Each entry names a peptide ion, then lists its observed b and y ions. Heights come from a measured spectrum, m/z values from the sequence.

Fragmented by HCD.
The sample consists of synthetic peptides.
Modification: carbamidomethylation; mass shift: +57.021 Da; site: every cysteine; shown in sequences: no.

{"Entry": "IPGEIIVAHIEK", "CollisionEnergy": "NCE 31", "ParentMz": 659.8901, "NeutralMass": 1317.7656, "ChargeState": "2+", "peaks": {"603.348": [100, "y(11)++"],"809.488": [32, "y(7)"],"397.208": [29, "b(4)"],"1108.636": [27, "y(10)"],"696.404": [23, "y(6)"],"922.572": [18, "y(8)"],"597.336": [16, "y(5)"],"510.292": [15, "b(5)"],"147.113": [11, "y(1)"],"526.298": [11, "y(4)"],"1205.689": [9, "y(11)"],"211.144": [8, "b(2)"],"276.155": [8, "y(2)"],"930.541": [7, "b(9)"],"389.239": [6, "y(3)"],"465.774": [6, "b(9)++"],"1051.615": [6, "y(9)"],"554.822": [5, "y(10)++"],"586.837": [3, "b(11)++"],"268.166": [2, "b(3)"],"623.376": [2, "b(6)"],"461.790": [1, "y(8)++"],"793.482": [1, "b(8)"]}}

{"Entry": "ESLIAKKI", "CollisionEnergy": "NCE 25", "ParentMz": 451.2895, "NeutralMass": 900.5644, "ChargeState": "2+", "peaks": {"459.329": [100, "y(4)"],"572.413": [61, "y(5)"],"386.768": [37, "y(7)++"],"260.197": [36, "y(2)"],"770.477": [32, "b(7)"],"685.497": [30, "y(6)"],"343.252": [29, "y(6)++"],"385.742": [29, "b(7)++"],"217.082": [25, "b(2)"],"330.166": [25, "b(3)"],"132.102": [22, "y(1)"],"388.292": [22, "y(3)"],"286.710": [9, "y(5)++"],"443.250": [7, "b(4)"],"772.529": [7, "y(7)"],"514.287": [4, "b(5)"],"642.382": [2, "b(6)"]}}

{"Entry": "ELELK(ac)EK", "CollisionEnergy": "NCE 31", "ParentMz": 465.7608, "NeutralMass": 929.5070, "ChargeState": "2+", "peaks": {"446.261": [100, "y(3)"],"559.345": [74, "y(4)"],"688.388": [69, "y(5)"],"276.155": [34, "y(2)"],"243.134": [14, "b(2)"],"147.113": [13, "y(1)"],"801.472": [4, "y(6)"],"280.176": [3, "y(4)++"],"372.177": [2, "b(3)"],"401.239": [2, "y(6)++"]}}

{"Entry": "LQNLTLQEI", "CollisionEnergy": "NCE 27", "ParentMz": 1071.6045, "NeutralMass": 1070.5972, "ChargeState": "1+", "peaks": {"356.193": [100, "b(3)"],"570.325": [75, "b(5)"],"242.150": [68, "b(2)"],"683.409": [65, "b(6)"],"469.277": [52, "b(4)"],"940.510": [52, "b(8)"],"811.467": [49, "b(7)"],"389.203": [30, "y(3)"],"502.287": [17, "y(4)"],"603.335": [17, "y(5)"],"716.419": [11, "y(6)"],"830.462": [11, "y(7)"],"132.102": [6, "y(1)"]}}

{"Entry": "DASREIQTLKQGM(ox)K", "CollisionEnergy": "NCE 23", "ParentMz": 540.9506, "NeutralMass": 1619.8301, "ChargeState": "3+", "peaks": {"607.323": [100, "y(5)"],"821.455": [81, "y(7)"],"451.222": [69, "b(8)++"],"737.870": [69, "b(13)++"],"400.698": [67, "b(7)++"],"672.331": [67, "b(6)"],"479.228": [61, "y(4)"],"901.437": [56, "b(8)"],"531.802": [50, "y(9)++"],"559.247": [50, "b(5)"],"1014.521": [50, "b(9)"],"147.113": [42, "y(1)"],"720.407": [39, "y(6)"],"717.890": [36, "y(12)++"],"800.390": [36, "b(7)"],"411.231": [31, "y(7)++"],"187.071": [25, "b(2)"],"351.170": [22, "y(3)"],"304.165": [19, "y(5)++"],"336.669": [11, "b(6)++"],"360.707": [11, "y(6)++"],"475.260": [11, "y(8)++"],"635.841": [11, "b(11)++"],"664.352": [8, "b(12)++"]}}

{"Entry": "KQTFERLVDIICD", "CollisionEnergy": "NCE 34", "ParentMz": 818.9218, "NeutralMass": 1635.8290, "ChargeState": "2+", "peaks": {"294.075": [100, "y(2)"],"559.304": [86, "b(9)++"],"615.846": [42, "b(10)++"],"1117.600": [36, "b(9)"],"1230.684": [18, "b(10)"],"407.159": [12, "y(3)"],"672.388": [11, "b(11)++"],"1343.768": [10, "b(11)"],"257.161": [8, "b(2)"],"1380.683": [7, "y(11)"],"1002.573": [6, "b(8)"],"134.045": [4, "y(1)"],"501.790": [4, "b(8)++"],"790.421": [4, "b(6)"],"752.403": [3, "b(12)++"],"903.505": [3, "b(7)"],"1279.635": [3, "y(10)"],"358.208": [2, "b(3)"],"395.714": [2, "b(6)++"],"452.256": [2, "b(7)++"],"1132.567": [2, "y(9)"],"1508.741": [1, "y(12)"]}}

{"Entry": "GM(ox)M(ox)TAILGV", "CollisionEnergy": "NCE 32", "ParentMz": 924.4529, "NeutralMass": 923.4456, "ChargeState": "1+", "peaks": {"524.184": [100, "b(5)"],"637.268": [79, "b(6)"],"352.100": [42, "b(3)"],"453.147": [31, "b(4)"],"205.064": [27, "b(2)"],"750.352": [20, "b(7)"],"288.192": [7, "y(3)"],"807.374": [4, "b(8)"],"401.276": [2, "y(4)"]}}

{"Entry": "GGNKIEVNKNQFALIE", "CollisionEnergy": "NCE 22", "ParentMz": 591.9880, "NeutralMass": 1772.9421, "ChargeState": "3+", "peaks": {"757.410": [100, "b(14)++"],"148.060": [33, "y(1)"],"700.868": [33, "b(13)++"],"813.952": [31, "b(15)++"],"261.145": [23, "y(2)"],"592.334": [14, "y(5)"],"591.815": [12, "b(11)++"],"698.383": [8, "b(7)"],"599.315": [6, "b(6)"],"665.349": [5, "b(12)++"],"470.272": [4, "b(5)"],"812.426": [3, "b(8)"],"374.229": [2, "y(3)"],"357.188": [1, "b(4)"]}}

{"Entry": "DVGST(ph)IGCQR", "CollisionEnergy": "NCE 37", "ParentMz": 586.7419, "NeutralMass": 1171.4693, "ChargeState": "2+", "peaks": {"520.230": [100, "y(4)"],"633.314": [31, "y(5)"],"215.103": [20, "b(2)"],"175.119": [12, "y(1)"],"272.124": [11, "b(3)"],"463.208": [8, "y(3)"],"958.381": [6, "y(8)"],"303.178": [5, "y(2)"],"317.160": [5, "y(5)++"]}}

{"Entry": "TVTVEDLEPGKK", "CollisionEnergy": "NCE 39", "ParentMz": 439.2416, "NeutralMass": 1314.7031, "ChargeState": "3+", "peaks": {"429.282": [100, "y(4)"],"201.123": [53, "b(2)"],"915.478": [15, "y(8)"],"332.229": [14, "y(3)"],"275.208": [11, "y(2)"],"147.113": [10, "y(1)"],"786.436": [9, "y(7)"],"215.145": [6, "y(4)++"],"671.409": [6, "y(6)"],"302.171": [5, "b(3)"],"558.325": [4, "y(5)"]}}

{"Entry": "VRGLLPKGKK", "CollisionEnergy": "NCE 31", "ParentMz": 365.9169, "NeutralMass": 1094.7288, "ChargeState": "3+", "peaks": {"426.282": [100, "b(4)"],"539.366": [72, "b(5)"],"279.192": [36, "y(5)++"],"557.377": [36, "y(5)"],"332.229": [26, "y(3)"],"460.324": [21, "y(4)"],"411.271": [14, "b(8)++"],"270.187": [13, "b(5)++"],"147.113": [11, "y(1)"],"313.198": [9, "b(3)"],"475.319": [6, "b(9)++"],"764.514": [6, "b(7)"],"275.208": [5, "y(2)"],"821.536": [3, "b(8)"]}}

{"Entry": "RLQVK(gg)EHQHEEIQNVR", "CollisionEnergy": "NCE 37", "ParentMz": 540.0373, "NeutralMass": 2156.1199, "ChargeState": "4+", "peaks": {"516.289": [100, "y(4)"],"388.230": [52, "y(3)"],"629.373": [52, "y(5)"],"635.842": [42, "b(9)++"],"764.884": [41, "b(11)++"],"700.363": [38, "b(10)++"],"758.416": [35, "y(6)"],"175.119": [33, "y(1)"],"510.259": [32, "b(11)+++"],"467.244": [31, "b(10)+++"],"398.251": [24, "b(3)"],"887.458": [22, "y(7)"],"497.319": [18, "b(4)"],"567.312": [15, "b(8)++"],"274.187": [12, "y(2)"],"424.230": [11, "b(9)+++"],"645.321": [11, "y(10)++"],"503.283": [10, "b(7)++"],"821.426": [9, "b(12)++"],"1133.617": [9, "b(8)"],"270.192": [8, "b(2)"],"868.500": [7, "b(6)"],"512.762": [6, "y(8)++"],"830.911": [6, "y(12)++"],"1005.559": [6, "b(7)"],"1152.576": [4, "y(9)"]}}

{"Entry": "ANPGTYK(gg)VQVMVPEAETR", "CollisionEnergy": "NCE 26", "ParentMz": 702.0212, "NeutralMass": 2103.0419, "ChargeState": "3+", "peaks": {"702.342": [100, "y(6)"],"959.988": [22, "y(16)++"],"701.861": [21, "b(12)++"],"351.674": [16, "y(6)++"],"932.451": [10, "y(8)"],"801.410": [9, "y(7)"],"186.087": [8, "b(2)"],"1031.519": [5, "y(9)"],"586.807": [4, "b(10)++"],"476.246": [3, "y(4)"],"276.167": [2, "y(2)"],"401.209": [2, "y(7)++"],"604.273": [2, "b(6)"],"605.289": [2, "y(5)"],"652.327": [2, "b(11)++"],"945.479": [2, "b(8)"],"1159.578": [2, "y(10)"],"441.209": [1, "b(5)"],"537.272": [1, "b(9)++"],"832.427": [1, "y(13)++"],"911.462": [1, "y(15)++"],"1073.537": [1, "b(9)"],"1172.606": [1, "b(10)"],"1303.646": [1, "b(11)"],"1402.715": [1, "b(12)"]}}

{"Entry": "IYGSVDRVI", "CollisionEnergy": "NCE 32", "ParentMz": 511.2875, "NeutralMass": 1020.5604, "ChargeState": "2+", "peaks": {"745.420": [100, "y(7)"],"908.484": [33, "y(8)"],"688.399": [10, "y(6)"],"277.155": [9, "b(2)"],"387.271": [8, "y(3)"],"502.298": [6, "y(4)"],"601.367": [6, "y(5)"],"334.176": [2, "b(3)"],"454.745": [2, "y(8)++"],"890.473": [2, "b(8)"],"445.740": [1, "b(8)++"]}}